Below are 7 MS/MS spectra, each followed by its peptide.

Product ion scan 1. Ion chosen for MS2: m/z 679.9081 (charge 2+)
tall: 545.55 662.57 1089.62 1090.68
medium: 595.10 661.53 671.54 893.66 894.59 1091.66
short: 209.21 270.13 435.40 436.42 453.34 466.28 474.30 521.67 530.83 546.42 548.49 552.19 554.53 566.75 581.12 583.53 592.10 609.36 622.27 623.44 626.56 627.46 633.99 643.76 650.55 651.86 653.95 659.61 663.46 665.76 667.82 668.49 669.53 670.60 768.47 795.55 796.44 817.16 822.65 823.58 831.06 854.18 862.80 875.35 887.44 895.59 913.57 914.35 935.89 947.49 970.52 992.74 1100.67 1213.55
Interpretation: IGVPVPLFFELK - confident, 99%
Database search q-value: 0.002
From protein: methionine--tRNA ligase (KP509_08G035400, A0A8T2UFG6)
Position in protein: 556-567
Ion assignments:
* 796.44 = y6
* 893.66 = y7
* 1089.62 = y9
* 545.55 = y9 2+
* 595.10 = y10 2+
* 623.44 = y11 2+
* 270.13 = b3
* 466.28 = b5
* 970.52 = b9
* 795.55 = a8

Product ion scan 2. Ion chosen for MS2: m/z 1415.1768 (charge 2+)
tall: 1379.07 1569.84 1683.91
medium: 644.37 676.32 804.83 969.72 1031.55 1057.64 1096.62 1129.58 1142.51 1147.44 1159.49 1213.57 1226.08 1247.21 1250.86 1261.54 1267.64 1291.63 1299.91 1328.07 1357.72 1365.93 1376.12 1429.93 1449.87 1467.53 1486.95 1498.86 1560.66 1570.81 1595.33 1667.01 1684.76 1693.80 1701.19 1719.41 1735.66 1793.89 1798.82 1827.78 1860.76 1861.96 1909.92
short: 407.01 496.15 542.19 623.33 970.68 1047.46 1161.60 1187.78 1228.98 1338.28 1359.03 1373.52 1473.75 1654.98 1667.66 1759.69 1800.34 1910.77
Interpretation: TLQAVQYVQDNPDEVC(+57.02)PAGWKPGEK - probable, 90%
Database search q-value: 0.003
From protein: thioredoxin-dependent peroxiredoxin (KP509_26G053500, A0A8T2RKZ8)
Position in protein: 233-257
Ion assignments:
* 969.72 = y9
* 1569.84 = y14
* 1683.91 = y15
* 1798.82 = y16
* 1159.49 = y20 2+
* 1031.55 = b9
* 1701.19 = b15
* 1860.76 = b16
* 1909.92 = y17-NH3
* 623.33 = b6-H2O
* 1129.58 = y10 or b10-NH3
* 1357.72 = y12 or b12
* 970.68 = y9 iso1
* 1570.81 = y14 iso1
* 1684.76 = y15 iso1
* 1861.96 = b16 iso1
* 1910.77 = y17-NH3 iso1

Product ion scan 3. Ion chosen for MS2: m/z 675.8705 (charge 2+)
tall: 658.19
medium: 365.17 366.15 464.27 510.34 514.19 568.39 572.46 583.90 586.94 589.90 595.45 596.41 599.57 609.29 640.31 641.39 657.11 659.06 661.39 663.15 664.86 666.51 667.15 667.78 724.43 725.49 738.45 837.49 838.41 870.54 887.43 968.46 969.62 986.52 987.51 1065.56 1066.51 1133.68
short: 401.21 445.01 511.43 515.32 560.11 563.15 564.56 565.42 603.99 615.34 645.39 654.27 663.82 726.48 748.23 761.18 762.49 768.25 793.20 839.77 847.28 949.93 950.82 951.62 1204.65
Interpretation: ATIDLIEMVFAK - confident, 99%
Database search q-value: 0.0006
Ion assignments:
* 365.17 = y3
* 464.27 = y4
* 595.45 = y5
* 724.43 = y6
* 837.49 = y7
* 1065.56 = y9
* 589.90 = y10 2+
* 640.31 = y11 2+
* 401.21 = b4
* 514.19 = b5
* 887.43 = b8
* 986.52 = b9
* 1133.68 = b10
* 1204.65 = b11
* 609.29 = b6-H2O
* 738.45 = b7-H2O
* 968.46 = b9-H2O
* 667.15 = p-H2O 2+
* 366.15 = y3 iso1
* 515.32 = b5 iso1
* 987.51 = b9 iso1
* 1066.51 = y9 iso1

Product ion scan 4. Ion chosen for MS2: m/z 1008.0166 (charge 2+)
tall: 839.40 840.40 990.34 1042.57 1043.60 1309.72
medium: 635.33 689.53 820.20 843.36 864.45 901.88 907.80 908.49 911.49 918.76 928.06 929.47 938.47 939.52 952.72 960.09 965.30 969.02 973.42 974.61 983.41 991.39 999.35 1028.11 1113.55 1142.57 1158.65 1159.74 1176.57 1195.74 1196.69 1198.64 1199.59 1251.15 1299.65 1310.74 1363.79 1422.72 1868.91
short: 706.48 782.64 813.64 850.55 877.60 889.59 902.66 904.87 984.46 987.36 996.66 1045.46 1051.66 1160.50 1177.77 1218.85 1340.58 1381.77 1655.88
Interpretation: SIYDNINGSLVGFFQNVK - confident, 99%
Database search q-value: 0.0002
From protein: Rhodanese domain-containing protein (KP509_37G006300, A0A8T2Q5T1)
Position in protein: 276-293
Ion assignments:
* 635.33 = y5
* 839.40 = y7
* 938.47 = y8
* 1051.66 = y9
* 1195.74 = y11
* 1309.72 = y12
* 1422.72 = y13
* 1176.57 = b11
* 1655.88 = b15
* 1868.91 = b17
* 1158.65 = b11-H2O
* 840.40 = y7 iso1
* 1159.74 = b11-H2O iso1
* 1177.77 = b11 iso1
* 1196.69 = y11 iso1
* 1310.74 = y12 iso1

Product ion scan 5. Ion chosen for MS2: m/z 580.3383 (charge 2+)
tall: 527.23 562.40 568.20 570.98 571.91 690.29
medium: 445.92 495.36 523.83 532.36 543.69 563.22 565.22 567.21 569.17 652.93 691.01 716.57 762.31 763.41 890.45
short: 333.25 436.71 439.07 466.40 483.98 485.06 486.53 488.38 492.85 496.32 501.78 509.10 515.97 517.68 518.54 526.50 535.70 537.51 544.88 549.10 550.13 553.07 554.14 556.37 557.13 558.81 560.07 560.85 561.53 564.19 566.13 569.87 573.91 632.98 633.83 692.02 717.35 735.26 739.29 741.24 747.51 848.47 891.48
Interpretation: GIVQSITQSVK - probable, 95%
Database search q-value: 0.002
From protein: Uncharacterized protein (KP509_12G070000, A0A8T2TMJ9)
Position in protein: 225-235
Ion assignments:
* 333.25 = y3
* 562.40 = y5
* 762.31 = y7
* 890.45 = y8
* 495.36 = y9 2+
* 570.98 = p-H2O 2+
* 563.22 = y5 iso1
* 891.48 = y8 iso1

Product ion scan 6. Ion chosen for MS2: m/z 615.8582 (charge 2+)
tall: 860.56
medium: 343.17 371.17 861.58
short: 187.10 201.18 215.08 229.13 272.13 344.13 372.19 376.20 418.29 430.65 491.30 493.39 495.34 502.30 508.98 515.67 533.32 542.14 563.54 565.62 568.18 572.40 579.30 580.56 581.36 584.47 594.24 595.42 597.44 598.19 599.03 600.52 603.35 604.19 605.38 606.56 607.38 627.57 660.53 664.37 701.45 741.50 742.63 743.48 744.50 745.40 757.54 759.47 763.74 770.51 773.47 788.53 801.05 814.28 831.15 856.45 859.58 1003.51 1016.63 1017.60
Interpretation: DVGVPVVAFSLK - confident, 99%
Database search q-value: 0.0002
From protein: Glutamate decarboxylase (KP509_34G036400, A0A8T2QKI9)
Position in protein: 373-384
Ion assignments:
* 664.37 = y6
* 860.56 = y8
* 1016.63 = y10
* 215.08 = b2
* 272.13 = b3
* 371.17 = b4
* 187.10 = a2
* 343.17 = a4
* 856.45 = a9
* 606.56 = p-H2O 2+
* 372.19 = b4 iso1
* 861.58 = y8 iso1
* 1017.60 = y10 iso1

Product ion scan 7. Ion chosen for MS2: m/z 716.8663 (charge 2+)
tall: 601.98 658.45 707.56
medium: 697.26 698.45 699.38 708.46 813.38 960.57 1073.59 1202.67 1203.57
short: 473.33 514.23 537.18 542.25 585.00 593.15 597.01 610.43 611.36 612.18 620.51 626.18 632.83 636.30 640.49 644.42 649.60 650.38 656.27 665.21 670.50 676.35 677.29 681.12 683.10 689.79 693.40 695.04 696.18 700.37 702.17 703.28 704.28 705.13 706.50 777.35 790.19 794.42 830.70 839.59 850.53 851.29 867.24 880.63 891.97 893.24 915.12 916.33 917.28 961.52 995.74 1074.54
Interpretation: RGDNAPMAFIELV - confident, 99%
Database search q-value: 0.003
From protein: Large ribosomal subunit protein bL17c (KP509_31G010800, A0A8T2QXB0)
Position in protein: 180-192
Ion assignments:
* 473.33 = y4
* 620.51 = y5
* 514.23 = b5
* 611.36 = b6
* 813.38 = b8
* 960.57 = b9
* 1073.59 = b10
* 1202.67 = b11
* 601.98 = b11 2+
* 658.45 = b12 2+
* 707.56 = p-H2O 2+
* 961.52 = b9 iso1
* 1074.54 = b10 iso1
* 1203.57 = b11 iso1

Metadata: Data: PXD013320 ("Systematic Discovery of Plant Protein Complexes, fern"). The analysed material came from Ceratopteris richardii. Native protein complexes of fern (Ceratopteris richardii) frond extract were separated by size exclusion chromatography to profile co-fractionating proteins. Runs are consecutive fractions of a single separation, with no treatment comparison. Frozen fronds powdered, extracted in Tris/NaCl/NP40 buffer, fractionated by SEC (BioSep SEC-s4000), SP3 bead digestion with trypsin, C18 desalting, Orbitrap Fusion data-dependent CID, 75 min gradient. The proteins underwent trypsin digestion. The instrument used was Orbitrap Fusion. MS2 resolution: low (0.5 m/z tolerance).